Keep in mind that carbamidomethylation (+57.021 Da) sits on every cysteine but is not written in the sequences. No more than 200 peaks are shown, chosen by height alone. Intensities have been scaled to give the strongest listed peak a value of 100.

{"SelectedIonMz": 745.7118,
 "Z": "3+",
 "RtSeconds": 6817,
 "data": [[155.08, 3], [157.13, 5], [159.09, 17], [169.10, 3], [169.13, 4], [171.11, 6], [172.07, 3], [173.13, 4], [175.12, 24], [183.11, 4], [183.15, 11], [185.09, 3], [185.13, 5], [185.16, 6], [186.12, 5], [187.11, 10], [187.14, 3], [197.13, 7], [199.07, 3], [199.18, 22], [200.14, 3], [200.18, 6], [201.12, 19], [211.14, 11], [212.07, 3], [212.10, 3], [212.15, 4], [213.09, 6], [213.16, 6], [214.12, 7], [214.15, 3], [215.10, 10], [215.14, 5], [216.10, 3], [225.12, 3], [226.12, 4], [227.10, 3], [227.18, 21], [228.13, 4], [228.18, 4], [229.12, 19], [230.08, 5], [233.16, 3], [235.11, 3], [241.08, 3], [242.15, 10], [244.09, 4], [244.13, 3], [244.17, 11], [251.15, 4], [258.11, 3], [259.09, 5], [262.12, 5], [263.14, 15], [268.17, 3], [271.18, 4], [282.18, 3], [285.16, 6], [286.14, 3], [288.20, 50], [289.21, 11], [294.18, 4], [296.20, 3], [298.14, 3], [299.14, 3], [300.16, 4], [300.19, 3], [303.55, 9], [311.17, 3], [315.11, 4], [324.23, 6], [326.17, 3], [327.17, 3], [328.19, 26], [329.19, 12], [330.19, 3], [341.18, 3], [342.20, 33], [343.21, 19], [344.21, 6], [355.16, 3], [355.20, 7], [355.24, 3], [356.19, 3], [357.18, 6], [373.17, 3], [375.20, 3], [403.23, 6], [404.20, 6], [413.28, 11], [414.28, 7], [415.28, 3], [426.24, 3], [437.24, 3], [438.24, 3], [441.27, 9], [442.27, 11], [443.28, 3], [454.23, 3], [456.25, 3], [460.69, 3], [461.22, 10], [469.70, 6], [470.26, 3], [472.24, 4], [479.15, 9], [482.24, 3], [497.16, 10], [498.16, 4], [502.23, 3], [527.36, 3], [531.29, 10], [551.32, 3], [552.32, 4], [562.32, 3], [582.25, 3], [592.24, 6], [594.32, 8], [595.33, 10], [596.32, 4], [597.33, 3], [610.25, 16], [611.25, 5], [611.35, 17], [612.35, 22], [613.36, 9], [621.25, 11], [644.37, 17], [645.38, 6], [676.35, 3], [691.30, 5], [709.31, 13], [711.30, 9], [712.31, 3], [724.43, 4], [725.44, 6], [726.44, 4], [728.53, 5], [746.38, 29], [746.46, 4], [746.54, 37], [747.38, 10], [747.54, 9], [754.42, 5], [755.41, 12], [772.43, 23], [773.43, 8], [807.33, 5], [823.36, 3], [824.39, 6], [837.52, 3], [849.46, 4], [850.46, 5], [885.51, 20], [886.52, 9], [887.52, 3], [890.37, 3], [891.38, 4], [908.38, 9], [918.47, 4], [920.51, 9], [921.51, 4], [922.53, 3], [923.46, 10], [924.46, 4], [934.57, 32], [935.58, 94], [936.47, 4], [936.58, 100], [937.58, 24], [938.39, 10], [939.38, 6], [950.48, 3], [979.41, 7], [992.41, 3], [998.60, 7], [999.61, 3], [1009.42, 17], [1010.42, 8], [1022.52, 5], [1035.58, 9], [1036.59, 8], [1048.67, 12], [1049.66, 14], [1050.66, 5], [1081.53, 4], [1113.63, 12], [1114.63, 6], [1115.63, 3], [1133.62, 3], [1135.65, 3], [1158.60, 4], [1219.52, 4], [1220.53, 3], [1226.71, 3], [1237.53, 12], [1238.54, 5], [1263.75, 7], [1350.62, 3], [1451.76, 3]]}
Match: EDHDIVNDALDLLQLQDIR
Confidence: 0.99
Calculated monoisotopic mass: 2234.1179 Da; Precursor mass error: -1.9 ppm; Cleavages seen: 15 of 18; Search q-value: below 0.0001; Order not fixed by the main ion series: E1-D4
Annotated peaks: y1 175.12, y2 288.20, y3 403.23, y4 531.29, y5 644.37, y6 772.43, y7 885.51, y8 998.60, y9 1113.63, y10 1226.71, b4 497.16, b5 610.25, b6 709.31, b6++ 355.16, b7 823.36, b8 938.39, b8++ 469.70, b9 1009.42, b11 1237.53, b12 1350.62, y2-NH3 271.18, y6-H2O 754.42, y6-NH3 755.41, b4-H2O 479.15, b5-H2O 592.24, b6-H2O 691.30, b8-H2O++ 460.69, b11-H2O 1219.52, a5 582.25, internal-DAL 300.16, internal-DIV 328.19, internal-LDL 342.20, internal-LLQ 355.24, internal-LQD 357.18, internal-DLLQ 470.26, y2 isotope 289.21, internal-DIV isotope 329.19, internal-DIV 2nd isotope 330.19, b4 isotope 498.16, b5 isotope 611.25, y5 isotope 645.38, y6 isotope 773.43, y7 isotope 886.52, y7 2nd isotope 887.52, b8 isotope 939.38, y8 isotope 999.61, b9 isotope 1010.42, y9 isotope 1114.63, y9 2nd isotope 1115.63, b11-H2O isotope 1220.53, b11 isotope 1238.54

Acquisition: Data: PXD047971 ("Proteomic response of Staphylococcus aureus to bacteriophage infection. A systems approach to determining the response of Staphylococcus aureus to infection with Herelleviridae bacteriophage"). The specimen is from Staphylococcus aureus. Sample details: strain: SA191REV (sequence type 239); material: cells; medium: LB. enzyme=trypsin. MS instrument: Q Exactive HF.